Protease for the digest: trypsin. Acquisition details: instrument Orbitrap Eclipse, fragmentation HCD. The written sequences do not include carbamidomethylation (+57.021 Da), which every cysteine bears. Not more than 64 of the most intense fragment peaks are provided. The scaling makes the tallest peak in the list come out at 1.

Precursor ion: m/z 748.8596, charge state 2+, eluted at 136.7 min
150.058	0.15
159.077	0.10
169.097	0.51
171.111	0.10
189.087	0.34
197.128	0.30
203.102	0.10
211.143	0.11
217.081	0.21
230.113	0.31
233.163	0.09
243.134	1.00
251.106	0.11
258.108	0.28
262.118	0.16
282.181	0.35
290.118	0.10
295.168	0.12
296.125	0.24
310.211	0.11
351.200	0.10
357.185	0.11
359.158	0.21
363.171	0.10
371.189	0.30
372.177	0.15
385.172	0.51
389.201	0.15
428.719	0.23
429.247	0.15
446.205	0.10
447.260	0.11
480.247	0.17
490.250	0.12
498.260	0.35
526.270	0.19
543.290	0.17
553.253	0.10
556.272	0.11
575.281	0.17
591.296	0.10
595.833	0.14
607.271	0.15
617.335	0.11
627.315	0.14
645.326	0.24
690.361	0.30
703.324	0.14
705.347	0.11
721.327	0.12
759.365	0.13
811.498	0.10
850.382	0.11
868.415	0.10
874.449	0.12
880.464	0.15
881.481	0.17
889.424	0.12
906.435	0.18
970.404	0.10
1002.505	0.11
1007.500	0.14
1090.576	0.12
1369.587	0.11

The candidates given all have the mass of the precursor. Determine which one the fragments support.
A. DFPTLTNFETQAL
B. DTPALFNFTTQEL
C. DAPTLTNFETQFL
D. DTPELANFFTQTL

Answer: B (DTPALFNFTTQEL).

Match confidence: fairly confident
Peak labels: {"243.134": "y2-H2O", "169.097": "int PA", "385.172": "b4", "498.260": "b5", "282.181": "int PAL", "189.087": "a2", "230.113": "int TQ", "371.189": "y3-H2O", "690.361": "int PALFNF", "258.108": "int QE", "645.326": "b6", "296.125": "b3-H2O", "217.081": "b2", "359.158": "int TQE", "906.435": "b8", "543.290": "int PALFN", "480.247": "b5-H2O", "262.118": "int FN", "389.201": "y3", "372.177": "y3-NH3", "429.247": "int PALF", "627.315": "b6-H2O", "759.365": "b7", "490.250": "y4", "591.296": "y5", "203.102": "int TT"}